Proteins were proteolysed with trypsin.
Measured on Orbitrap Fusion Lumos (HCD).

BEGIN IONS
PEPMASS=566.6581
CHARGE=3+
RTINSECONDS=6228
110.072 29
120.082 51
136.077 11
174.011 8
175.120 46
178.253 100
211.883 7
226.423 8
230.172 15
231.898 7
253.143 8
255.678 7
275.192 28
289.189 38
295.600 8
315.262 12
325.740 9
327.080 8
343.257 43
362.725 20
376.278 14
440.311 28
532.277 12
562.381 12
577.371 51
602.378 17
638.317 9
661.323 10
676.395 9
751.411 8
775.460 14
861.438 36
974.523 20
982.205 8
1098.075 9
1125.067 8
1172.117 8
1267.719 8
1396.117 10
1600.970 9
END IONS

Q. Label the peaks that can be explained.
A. 175.120 [y1 +R]; 532.277 [y4 +ELD]; 661.323 [y5 +E]; 861.438 [y7 +SL]; 974.523 [y8 +L]; 343.257 [b1 +(tmt)-L]; 440.311 [b2 +P]; 577.371 [b3 +H]; 289.189 [b3++]; 362.725 [b4++ +F]; 315.262 [a1]; 110.072 [immonium H]; 120.082 [immonium F]; 230.172 [tag ion]

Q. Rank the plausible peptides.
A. (tmt)-LPHFLSLEELDR (confidence 99%)